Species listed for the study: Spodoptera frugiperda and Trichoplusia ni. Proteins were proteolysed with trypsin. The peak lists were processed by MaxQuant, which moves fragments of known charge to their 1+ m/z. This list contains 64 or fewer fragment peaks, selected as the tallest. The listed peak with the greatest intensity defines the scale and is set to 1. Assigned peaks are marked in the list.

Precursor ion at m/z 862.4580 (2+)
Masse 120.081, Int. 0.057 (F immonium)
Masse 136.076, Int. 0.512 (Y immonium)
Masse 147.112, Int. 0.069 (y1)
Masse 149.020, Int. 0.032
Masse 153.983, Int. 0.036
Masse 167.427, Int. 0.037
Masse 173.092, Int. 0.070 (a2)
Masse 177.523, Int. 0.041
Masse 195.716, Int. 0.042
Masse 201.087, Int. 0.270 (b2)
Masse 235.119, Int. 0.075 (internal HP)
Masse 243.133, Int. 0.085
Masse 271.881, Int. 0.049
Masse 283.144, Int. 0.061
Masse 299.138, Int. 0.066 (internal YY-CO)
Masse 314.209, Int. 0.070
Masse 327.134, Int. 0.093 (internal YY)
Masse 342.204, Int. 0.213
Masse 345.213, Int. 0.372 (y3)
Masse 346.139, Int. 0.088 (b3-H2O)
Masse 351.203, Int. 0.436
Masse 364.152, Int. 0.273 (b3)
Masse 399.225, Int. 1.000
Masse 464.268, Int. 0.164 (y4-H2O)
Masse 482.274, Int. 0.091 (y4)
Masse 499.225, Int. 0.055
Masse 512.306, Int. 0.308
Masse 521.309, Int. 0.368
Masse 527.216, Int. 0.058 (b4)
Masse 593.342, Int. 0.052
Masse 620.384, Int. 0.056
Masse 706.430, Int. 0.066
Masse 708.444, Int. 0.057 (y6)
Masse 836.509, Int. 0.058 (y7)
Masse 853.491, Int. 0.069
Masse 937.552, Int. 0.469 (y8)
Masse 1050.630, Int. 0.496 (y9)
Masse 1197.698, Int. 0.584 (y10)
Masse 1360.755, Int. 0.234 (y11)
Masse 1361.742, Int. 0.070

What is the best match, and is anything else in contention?
EAYYFLTQLLHPTK (99%)

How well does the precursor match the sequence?
We calculate m/z 862.4563, so the error is +1.9 ppm.